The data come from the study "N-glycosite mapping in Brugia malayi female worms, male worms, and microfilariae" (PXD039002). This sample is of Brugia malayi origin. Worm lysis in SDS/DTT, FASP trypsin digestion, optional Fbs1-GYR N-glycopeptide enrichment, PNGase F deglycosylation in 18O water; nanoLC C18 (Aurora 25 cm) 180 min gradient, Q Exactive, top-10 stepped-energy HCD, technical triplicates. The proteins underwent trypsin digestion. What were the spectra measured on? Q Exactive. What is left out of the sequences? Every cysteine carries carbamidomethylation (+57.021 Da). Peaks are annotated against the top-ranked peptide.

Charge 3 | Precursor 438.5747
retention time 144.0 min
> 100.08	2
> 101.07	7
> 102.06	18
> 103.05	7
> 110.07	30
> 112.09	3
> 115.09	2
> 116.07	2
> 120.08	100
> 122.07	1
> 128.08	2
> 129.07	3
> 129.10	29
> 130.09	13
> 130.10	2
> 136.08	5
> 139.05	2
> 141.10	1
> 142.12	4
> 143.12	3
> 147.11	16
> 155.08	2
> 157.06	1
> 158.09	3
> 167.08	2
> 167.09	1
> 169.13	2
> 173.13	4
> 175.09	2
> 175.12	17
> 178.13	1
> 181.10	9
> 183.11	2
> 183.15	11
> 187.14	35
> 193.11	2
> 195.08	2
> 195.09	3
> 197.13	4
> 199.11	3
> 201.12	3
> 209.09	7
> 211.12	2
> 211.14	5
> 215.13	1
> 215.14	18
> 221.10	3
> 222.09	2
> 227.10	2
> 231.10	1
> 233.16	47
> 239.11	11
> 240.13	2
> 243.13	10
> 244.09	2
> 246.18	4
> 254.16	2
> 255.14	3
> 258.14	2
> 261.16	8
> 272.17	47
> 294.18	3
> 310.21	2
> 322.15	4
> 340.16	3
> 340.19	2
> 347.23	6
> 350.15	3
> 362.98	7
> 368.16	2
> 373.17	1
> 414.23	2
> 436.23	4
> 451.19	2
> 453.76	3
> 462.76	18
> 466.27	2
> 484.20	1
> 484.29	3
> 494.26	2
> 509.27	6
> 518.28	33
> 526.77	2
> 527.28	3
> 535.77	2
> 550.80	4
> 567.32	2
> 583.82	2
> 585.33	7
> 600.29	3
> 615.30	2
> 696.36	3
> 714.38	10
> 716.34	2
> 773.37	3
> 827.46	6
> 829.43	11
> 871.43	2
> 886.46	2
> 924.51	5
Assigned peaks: {"147.11": "y1", "246.18": "y2", "347.23": "y3", "484.29": "y4", "585.33": "y5", "714.38": "y6", "827.46": "y7", "414.23": "y7++", "924.51": "y8", "462.76": "y8++", "527.28": "y9++", "583.82": "y10++", "261.16": "b2", "129.10": "y1-H2O", "130.09": "y1-NH3", "466.27": "y4-H2O", "567.32": "y5-H2O", "696.36": "y6-H2O", "453.76": "y8-H2O++", "518.28": "y9-H2O++", "233.16": "a2", "173.13": "internal TV-CO", "183.11": "internal TV-H2O", "183.15": "internal PL-CO", "199.11": "internal EP-CO", "201.12": "internal TV", "209.09": "internal EP-H2O", "211.12": "internal TH-CO", "211.14": "internal PL", "215.14": "internal IE-CO", "221.10": "internal TH-H2O", "227.10": "internal EP", "231.10": "internal ET", "239.11": "internal TH", "243.13": "internal IE", "322.15": "internal THT-H2O", "340.16": "internal THT", "340.19": "internal IEP", "350.15": "internal ETH-H2O", "368.16": "internal ETH", "102.06": "Imm-E", "110.07": "Imm-H", "120.08": "Imm-F"}
Peptide matches:
* FIEPLETHTVK (high)
Mods: none; Elemental formula: C61H96N14O18; Explained intensity: 65%; Bonds covered: 10 of 10; Neutral mass: 1312.702 Da; Order not shown by the fragments: none